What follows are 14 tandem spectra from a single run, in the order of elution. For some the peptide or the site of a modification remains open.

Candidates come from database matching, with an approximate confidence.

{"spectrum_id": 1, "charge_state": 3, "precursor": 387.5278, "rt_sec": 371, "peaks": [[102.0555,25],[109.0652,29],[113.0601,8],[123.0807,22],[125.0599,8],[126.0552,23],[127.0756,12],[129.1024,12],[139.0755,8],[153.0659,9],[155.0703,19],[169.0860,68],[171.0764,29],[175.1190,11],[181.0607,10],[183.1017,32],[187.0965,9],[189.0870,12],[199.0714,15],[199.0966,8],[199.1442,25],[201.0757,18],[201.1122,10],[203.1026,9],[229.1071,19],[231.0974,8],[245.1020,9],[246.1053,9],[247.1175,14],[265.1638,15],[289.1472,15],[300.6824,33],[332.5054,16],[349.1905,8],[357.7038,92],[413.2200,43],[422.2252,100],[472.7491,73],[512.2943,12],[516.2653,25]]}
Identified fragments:
  175.1190 y1+
  265.1638 y4++
  300.6824 y5++
  357.7038 y6++
  422.2252 y7++
  472.7491 y8++
  516.2653 y9++
  512.2943 y4-NH3+
  349.1905 y6-NH3++
  413.2200 y7-H2O++
  199.0714 b2-H2O+
  102.0555 a1+
  189.0870 a2+
  203.1026 internal TE-CO
  231.0974 internal TE
Peptide call: ESTENAPRTR
Conf.: 0.99
Monoisotopic mass: 1159.5582 Da
Precursor neutral mass: 1159.562 Da

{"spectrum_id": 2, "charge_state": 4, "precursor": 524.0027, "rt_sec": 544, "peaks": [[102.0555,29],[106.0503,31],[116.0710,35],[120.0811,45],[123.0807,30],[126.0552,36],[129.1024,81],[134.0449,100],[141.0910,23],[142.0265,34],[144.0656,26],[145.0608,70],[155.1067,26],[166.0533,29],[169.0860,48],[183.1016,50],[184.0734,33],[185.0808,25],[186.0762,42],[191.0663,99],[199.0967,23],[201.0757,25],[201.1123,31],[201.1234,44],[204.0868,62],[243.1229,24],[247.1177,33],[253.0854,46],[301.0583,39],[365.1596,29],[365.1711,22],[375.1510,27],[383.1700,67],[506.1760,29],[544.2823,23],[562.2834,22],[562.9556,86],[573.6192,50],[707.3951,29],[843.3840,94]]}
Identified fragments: none made
Peptide call: unidentified
Precursor neutral mass: 2091.982 Da

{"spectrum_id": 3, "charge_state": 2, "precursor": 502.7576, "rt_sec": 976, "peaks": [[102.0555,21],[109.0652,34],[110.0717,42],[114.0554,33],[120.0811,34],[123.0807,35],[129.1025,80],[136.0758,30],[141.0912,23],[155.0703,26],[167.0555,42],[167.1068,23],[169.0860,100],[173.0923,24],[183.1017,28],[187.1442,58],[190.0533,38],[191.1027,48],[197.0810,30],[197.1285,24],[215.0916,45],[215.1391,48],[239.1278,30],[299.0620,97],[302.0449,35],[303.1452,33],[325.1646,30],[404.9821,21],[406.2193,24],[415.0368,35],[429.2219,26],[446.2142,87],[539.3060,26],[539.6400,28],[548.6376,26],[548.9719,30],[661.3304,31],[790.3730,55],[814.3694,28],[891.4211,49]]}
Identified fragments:
  303.1452 y2+
  661.3304 y5+
  790.3730 y6+
  891.4211 y7+
  446.2142 y7++
  215.1391 b2+
  197.1285 b2-H2O+
  187.1442 a2+
  102.0555 imm. E
  110.0717 imm. H
  120.0811 imm. F
Peptide call: ITEKETHF
Conf.: 0.90
Monoisotopic mass: 1003.4975 Da
Precursor neutral mass: 1003.501 Da

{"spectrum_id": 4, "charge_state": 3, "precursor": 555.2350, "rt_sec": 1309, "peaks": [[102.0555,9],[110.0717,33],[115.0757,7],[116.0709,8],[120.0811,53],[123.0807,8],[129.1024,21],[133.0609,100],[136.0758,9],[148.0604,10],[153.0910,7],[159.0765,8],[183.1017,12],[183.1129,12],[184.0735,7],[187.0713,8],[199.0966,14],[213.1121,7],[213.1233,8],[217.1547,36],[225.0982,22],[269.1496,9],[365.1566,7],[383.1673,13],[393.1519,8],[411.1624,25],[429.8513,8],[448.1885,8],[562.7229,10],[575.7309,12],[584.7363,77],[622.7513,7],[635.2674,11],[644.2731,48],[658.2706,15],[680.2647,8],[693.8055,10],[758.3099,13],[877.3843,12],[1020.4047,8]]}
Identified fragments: none made
Peptide call: none found
Precursor neutral mass: 1662.683 Da

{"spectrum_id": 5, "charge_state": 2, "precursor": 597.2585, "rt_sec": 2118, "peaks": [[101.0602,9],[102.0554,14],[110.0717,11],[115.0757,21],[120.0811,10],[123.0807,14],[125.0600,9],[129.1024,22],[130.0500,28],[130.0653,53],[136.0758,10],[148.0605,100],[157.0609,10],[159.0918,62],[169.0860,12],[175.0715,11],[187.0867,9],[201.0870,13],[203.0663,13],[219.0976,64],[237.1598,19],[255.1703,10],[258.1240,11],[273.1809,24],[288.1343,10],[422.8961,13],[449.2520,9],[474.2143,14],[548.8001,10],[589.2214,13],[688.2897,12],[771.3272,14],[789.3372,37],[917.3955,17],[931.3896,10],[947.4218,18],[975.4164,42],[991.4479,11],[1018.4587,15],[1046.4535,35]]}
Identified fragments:
  148.0605 y1+
  219.0976 y2+
  991.4479 y8+
  203.0663 b2+
  589.2214 b5+
  688.2897 b6+
  789.3372 b7+
  975.4164 b8+
  1046.4535 b9+
  130.0500 y1-H2O+
  201.0870 y2-H2O+
  771.3272 b7-H2O+
  175.0715 a2+
  947.4218 a8+
  1018.4587 a9+
  258.1240 internal WA
  288.1343 internal TW
  102.0554 imm. E
  159.0918 imm. W
Peptide call: SDDDRVTWAE
Conf.: 0.95
Monoisotopic mass: 1192.4996 Da
Precursor neutral mass: 1192.502 Da

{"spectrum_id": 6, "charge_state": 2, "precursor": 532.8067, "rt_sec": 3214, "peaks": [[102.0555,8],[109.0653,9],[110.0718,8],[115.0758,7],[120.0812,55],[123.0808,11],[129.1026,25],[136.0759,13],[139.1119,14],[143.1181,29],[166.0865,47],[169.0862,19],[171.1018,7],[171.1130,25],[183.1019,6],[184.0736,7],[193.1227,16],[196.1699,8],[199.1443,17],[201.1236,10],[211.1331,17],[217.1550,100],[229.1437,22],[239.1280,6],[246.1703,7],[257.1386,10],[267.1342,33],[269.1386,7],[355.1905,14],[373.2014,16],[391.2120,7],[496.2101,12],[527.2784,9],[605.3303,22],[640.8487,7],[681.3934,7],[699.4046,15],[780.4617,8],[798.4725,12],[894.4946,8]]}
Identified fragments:
  166.0865 y1+
  267.1342 y2+
  894.4946 y8+
  171.1130 b2+
  699.4046 b7+
  798.4725 b8+
  681.3934 b7-H2O+
  780.4617 b8-H2O+
  143.1181 a2+
  102.0555 imm. E
  120.0812 imm. F
Peptide call: VAGEKITVTF
Conf.: 0.90
Monoisotopic mass: 1063.5914 Da
Precursor neutral mass: 1063.599 Da

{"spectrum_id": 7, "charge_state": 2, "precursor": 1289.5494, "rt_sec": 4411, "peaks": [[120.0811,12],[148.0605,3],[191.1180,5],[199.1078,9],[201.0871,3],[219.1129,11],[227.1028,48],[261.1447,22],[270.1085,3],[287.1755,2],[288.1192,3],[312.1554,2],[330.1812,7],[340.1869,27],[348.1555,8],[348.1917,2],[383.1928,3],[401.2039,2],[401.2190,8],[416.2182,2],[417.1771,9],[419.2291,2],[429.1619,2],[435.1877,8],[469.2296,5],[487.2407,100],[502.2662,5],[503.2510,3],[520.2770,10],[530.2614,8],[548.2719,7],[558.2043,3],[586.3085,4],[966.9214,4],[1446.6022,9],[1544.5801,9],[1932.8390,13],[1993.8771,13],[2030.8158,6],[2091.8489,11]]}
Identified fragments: none made
Peptide call: unknown
Precursor neutral mass: 2577.084 Da

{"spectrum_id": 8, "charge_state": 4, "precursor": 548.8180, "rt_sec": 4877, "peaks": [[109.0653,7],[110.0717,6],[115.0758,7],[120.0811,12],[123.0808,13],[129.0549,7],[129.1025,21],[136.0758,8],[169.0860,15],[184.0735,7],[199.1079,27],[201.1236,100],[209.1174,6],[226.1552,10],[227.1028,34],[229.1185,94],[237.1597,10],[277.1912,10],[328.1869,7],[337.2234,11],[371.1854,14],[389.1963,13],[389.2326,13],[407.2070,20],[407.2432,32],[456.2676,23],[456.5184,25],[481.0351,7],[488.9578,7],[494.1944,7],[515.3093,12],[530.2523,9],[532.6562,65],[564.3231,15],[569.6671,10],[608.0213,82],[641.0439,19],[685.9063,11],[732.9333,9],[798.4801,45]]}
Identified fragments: none made
Peptide call: unknown
Precursor neutral mass: 2191.243 Da

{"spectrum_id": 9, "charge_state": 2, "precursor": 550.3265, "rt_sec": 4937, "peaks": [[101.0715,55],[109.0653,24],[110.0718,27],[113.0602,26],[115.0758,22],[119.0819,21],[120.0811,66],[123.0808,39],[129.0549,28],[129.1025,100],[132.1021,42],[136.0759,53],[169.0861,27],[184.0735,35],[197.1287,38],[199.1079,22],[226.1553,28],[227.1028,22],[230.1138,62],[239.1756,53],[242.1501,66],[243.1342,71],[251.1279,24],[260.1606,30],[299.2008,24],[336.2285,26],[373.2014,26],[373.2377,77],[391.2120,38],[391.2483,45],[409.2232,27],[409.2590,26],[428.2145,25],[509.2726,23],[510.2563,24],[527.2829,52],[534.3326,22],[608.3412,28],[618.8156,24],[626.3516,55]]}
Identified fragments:
  132.1021 y1+
  260.1606 y2+
  428.2145 b4+
  527.2829 b5+
  626.3516 b6+
  242.1501 y2-H2O+
  243.1342 y2-NH3+
  509.2726 b5-H2O+
  510.2563 b5-NH3+
  608.3412 b6-H2O+
  101.0715 a1+
Peptide call: QAVEVVLTQL
Conf.: 0.95
Monoisotopic mass: 1098.6285 Da
Precursor neutral mass: 1098.638 Da

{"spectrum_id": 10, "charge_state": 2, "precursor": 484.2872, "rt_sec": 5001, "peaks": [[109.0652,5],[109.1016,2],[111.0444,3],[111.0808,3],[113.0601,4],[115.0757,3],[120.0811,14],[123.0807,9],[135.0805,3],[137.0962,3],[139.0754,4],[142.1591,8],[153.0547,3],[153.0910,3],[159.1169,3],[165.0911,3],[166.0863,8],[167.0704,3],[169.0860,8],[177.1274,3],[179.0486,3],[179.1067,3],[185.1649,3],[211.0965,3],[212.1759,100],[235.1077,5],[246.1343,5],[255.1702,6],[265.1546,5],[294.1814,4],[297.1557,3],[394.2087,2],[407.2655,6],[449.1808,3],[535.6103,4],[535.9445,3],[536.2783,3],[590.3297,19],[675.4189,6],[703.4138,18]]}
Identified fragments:
  166.0863 y1+
  265.1546 y2+
  297.1557 b3+
  394.2087 b4+
  590.3297 b6+
  703.4138 b7+
  675.4189 a7+
  294.1814 internal PPV
  407.2655 internal PPVL
  120.0811 imm. F
Peptide call: PQAPPVLVF
Conf.: 0.90
Monoisotopic mass: 966.5539 Da
Precursor neutral mass: 966.560 Da

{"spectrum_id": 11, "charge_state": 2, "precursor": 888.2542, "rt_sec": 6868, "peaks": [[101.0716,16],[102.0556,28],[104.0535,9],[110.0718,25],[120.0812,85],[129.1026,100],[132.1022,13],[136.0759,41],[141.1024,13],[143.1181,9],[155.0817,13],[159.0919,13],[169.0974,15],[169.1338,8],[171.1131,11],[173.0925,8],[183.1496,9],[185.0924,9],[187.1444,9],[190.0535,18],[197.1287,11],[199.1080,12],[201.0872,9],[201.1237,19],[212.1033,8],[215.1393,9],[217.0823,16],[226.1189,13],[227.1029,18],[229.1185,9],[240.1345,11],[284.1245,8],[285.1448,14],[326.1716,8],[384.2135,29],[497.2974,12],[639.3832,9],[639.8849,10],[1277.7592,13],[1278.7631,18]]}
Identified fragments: none made
Peptide call: unknown
Precursor neutral mass: 1774.494 Da

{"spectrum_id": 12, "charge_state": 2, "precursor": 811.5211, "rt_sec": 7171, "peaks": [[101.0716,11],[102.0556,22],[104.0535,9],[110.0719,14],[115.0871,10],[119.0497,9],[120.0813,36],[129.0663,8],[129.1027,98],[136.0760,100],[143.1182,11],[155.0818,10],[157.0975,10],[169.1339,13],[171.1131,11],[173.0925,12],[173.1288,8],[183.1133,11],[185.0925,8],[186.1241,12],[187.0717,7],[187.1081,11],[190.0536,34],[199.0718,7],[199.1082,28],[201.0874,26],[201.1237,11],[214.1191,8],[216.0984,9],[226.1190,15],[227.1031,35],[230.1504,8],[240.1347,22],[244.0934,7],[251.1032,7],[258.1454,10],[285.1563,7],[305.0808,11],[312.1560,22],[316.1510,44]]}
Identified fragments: none made
Peptide call: unassigned
Precursor neutral mass: 1621.028 Da

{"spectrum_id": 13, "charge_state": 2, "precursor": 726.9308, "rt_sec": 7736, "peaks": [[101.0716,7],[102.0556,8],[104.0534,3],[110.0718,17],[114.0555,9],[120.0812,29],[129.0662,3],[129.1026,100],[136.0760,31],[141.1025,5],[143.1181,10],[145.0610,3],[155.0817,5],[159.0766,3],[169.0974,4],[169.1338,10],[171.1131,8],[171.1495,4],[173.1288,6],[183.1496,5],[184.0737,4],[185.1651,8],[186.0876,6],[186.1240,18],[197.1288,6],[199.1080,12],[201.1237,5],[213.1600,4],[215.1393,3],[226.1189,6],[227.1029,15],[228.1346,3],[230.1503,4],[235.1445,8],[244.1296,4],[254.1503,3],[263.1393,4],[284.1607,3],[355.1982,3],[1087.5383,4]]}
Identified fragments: none made
Peptide call: no reliable match
Precursor neutral mass: 1451.847 Da

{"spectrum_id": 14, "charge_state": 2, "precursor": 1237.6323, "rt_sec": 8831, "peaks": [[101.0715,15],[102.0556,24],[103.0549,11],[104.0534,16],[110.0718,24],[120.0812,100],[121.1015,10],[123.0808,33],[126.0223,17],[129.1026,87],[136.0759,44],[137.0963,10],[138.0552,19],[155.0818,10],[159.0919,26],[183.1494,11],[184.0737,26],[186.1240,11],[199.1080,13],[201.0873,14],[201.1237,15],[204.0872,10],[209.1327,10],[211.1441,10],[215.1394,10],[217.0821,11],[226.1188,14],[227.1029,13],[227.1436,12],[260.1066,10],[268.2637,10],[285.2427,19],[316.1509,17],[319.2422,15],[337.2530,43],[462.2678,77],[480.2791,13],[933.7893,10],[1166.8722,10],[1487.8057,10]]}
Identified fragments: none made
Peptide call: none found
Precursor neutral mass: 2473.250 Da

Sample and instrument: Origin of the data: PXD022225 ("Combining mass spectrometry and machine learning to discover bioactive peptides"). The sample material stems from Mus musculus. Peptidome map of seven metabolically active mouse tissues (liver, muscle, ileum, brain, pancreas, epididymal and subcutaneous fat) from four diabetes-research mouse groups: leptin receptor-deficient db/db versus db/+ on C57BL/KS, and C57BL/6J on low-fat versus high-fat diet, with 12 animals per group. The data were used to train a machine learning model that ranks candidate bioactive peptides, some of which were then tested for function. Sample details: material: brain; strain: C57BL/KS; genotype: Lepr db/+; health: lean control; time: age 15 weeks. These are peptides measured without any protease digest. Fragmentation was carried out by HCD.